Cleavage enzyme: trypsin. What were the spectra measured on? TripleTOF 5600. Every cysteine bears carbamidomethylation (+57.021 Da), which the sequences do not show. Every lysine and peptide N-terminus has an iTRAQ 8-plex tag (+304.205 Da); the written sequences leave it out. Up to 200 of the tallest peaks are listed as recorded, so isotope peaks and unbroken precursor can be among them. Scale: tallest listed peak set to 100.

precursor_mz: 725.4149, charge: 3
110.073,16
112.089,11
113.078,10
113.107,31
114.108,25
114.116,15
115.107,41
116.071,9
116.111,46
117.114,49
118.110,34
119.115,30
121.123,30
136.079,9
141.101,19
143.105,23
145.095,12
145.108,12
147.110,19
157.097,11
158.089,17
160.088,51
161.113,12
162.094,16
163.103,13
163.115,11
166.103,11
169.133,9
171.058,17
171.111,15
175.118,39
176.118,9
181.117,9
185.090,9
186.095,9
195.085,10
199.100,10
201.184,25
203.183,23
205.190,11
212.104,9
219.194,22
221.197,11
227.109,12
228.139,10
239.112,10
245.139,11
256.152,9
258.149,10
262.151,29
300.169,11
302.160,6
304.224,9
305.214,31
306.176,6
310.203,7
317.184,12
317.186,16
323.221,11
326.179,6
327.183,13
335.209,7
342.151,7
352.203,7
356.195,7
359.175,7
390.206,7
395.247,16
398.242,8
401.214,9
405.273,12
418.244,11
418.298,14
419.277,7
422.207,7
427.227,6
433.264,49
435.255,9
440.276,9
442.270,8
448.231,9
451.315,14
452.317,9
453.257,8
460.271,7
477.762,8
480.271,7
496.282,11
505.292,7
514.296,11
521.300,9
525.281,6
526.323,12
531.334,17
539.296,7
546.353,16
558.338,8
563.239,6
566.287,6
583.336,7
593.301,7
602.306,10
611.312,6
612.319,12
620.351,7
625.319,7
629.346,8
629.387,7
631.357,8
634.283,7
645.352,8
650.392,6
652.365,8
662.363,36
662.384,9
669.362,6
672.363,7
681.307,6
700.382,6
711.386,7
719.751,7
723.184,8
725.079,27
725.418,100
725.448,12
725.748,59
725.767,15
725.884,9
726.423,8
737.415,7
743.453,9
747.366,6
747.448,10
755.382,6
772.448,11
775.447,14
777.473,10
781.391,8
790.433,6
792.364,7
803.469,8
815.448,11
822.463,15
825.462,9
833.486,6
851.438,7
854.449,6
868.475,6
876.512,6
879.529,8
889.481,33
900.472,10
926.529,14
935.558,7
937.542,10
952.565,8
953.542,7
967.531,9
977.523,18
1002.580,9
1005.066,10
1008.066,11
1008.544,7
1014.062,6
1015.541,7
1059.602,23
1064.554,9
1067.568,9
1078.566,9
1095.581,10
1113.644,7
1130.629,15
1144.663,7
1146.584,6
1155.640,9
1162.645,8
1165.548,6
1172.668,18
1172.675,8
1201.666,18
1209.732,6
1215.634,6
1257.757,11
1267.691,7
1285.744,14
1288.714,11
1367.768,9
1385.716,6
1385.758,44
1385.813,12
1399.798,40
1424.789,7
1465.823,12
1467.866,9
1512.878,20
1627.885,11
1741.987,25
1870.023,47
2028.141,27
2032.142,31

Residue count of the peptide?
Number of residues: 18.

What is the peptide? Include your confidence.
* QISRPSAAGINLMIGSVR: 0.99

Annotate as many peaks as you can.
175.12 y1+; 181.12 y3++; 418.24 y4+; 531.33 y5+; 662.36 y6+; 775.45 y7+; 889.48 y8+; 1002.58 y9+; 1059.60 y10+; 1130.63 y11+; 1201.67 y12+; 1288.71 y13+; 1385.76 y14+; 1741.99 y17+; 433.26 b1+; 546.35 b2+; 395.25 b4++; 1172.67 b9+; 1285.74 b10+; 1399.80 b11+; 1512.88 b12+; 822.46 b13++; 158.09 y1-NH3+; 401.21 y4-NH3+; 514.30 y5-NH3+; 521.30 y10-H2O++; 1367.77 y14-H2O+; 772.45 b4-NH3+; 435.26 b5-NH3++; 1155.64 b9-NH3+; 405.27 a1+; 1257.76 a10+; 719.75 parent-NH3+++; 725.42 parent+++; 356.20 internal AGIN; 359.18 internal NLM; 398.24 internal GINL; 305.21 whole tag; 113.11 reporter ion; 114.11 reporter ion; 114.12 reporter ion; 115.11 reporter ion; 116.11 reporter ion; 117.11 reporter ion; 118.11 reporter ion; 119.12 reporter ion; 725.75 parent+++ isotope

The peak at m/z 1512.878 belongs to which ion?
The peak at m/z 1512.878 is the ion b12+, which here means the first 12 residues (QISRPSAAGINL), charge 1+.